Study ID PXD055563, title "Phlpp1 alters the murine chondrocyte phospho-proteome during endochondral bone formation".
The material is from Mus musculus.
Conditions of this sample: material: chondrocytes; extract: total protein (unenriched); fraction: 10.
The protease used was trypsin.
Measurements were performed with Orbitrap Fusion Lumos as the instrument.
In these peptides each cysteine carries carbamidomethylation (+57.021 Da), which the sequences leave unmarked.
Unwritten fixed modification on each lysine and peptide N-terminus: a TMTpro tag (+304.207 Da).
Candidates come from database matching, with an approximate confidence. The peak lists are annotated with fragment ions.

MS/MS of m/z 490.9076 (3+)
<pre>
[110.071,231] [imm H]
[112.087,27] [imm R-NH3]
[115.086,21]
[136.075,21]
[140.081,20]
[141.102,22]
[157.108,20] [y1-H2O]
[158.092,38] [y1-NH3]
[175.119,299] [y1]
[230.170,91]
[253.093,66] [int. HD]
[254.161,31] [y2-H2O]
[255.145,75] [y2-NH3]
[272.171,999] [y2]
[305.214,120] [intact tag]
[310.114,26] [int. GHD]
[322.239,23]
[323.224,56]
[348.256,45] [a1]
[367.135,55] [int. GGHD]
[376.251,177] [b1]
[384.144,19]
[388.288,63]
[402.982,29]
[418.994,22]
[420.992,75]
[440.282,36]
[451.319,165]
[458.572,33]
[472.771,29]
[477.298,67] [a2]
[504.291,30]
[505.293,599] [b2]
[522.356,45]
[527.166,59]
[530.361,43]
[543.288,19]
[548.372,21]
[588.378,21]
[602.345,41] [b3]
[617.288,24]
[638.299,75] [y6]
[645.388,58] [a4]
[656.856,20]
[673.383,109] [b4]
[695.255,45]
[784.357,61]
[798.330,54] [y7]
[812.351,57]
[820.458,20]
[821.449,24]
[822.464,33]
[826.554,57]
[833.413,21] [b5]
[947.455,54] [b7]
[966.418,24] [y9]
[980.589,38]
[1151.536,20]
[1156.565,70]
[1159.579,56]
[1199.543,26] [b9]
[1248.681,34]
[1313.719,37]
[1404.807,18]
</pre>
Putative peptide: AEPACGGHDPR
Conf.: high
Chemical formula: C54[13C]7H96N18[15N]2O20S | Monoisotopic mass: 1469.7006 Da | Mass error: +0.3 ppm | Intensity explained: 68% | Cleavages seen: 8 of 10 | Taxon: Mus musculus | Observed mass: 1469.701 Da